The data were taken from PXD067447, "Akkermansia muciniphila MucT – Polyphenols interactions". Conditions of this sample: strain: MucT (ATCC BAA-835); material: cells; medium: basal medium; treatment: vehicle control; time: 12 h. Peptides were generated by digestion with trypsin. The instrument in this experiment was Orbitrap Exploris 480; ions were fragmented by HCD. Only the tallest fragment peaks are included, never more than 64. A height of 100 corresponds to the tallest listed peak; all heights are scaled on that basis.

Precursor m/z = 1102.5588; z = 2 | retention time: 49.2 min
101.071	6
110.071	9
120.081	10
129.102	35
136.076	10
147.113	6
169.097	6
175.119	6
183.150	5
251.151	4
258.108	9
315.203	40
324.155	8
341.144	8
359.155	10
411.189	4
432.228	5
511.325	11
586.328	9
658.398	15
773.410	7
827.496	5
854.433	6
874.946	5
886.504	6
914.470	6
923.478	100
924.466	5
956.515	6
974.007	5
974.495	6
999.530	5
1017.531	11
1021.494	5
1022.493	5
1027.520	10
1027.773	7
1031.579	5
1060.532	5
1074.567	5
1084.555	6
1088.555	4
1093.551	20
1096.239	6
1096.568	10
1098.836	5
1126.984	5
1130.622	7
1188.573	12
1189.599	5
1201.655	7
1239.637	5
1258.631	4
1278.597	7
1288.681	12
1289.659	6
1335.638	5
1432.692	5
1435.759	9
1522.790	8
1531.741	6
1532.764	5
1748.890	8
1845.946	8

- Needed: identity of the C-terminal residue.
  Lysine, i.e. K.

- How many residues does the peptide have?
  Its length is 20 residues.

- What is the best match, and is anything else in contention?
  QETPPESFSALMLDFPVPAK (prob. 99%)

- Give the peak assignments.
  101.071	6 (a(1))
110.071	9 (?)
120.081	10 (Imm-F)
129.102	35 (y(1)-18)
136.076	10 (?)
147.113	6 (y(1))
169.097	6 (internal-PA)
175.119	6 (?)
183.150	5 (?)
251.151	4 (?)
258.108	9 (b(2))
315.203	40 (y(3))
324.155	8 (internal-PPE)
341.144	8 (b(3)-18)
359.155	10 (b(3))
411.189	4 (internal-PPES)
432.228	5 (?)
511.325	11 (y(5))
586.328	9 (?)
658.398	15 (y(6))
773.410	7 (y(7))
827.496	5 (?)
854.433	6 (?)
874.946	5 (y(16)^2)
886.504	6 (y(8))
914.470	6 (y(17)-18^2)
923.478	100 (y(17)^2)
924.466	5 (?)
956.515	6 (?)
974.007	5 (y(18)^2)
974.495	6 (?)
999.530	5 (y(9)-18)
1017.531	11 (y(9))
1021.494	5 (?)
1022.493	5 (?)
1027.520	10 (?)
1027.773	7 (?)
1031.579	5 (?)
1060.532	5 (?)
1074.567	5 (?)
1084.555	6 (?)
1088.555	4 (?)
1093.551	20 (p-18^2)
1096.239	6 (?)
1096.568	10 (?)
1098.836	5 (?)
1126.984	5 (?)
1130.622	7 (y(10))
1188.573	12 (?)
1189.599	5 (?)
1201.655	7 (y(11))
1239.637	5 (?)
1258.631	4 (?)
1278.597	7 (?)
1288.681	12 (y(12))
1289.659	6 (?)
1335.638	5 (?)
1432.692	5 (?)
1435.759	9 (y(13))
1522.790	8 (y(14))
1531.741	6 (?)
1532.764	5 (?)
1748.890	8 (y(16))
1845.946	8 (y(17))

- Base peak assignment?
  The peak at m/z 923.478 is assigned to y(17)^2, which represents the last 17 residues (PPESFSALMLDFPVPAK), charge 2+.

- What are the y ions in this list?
  y1, y3, y5, y6, y7, y8, y9, y10, y11, y12, y13, y14, y16, y17 and y18.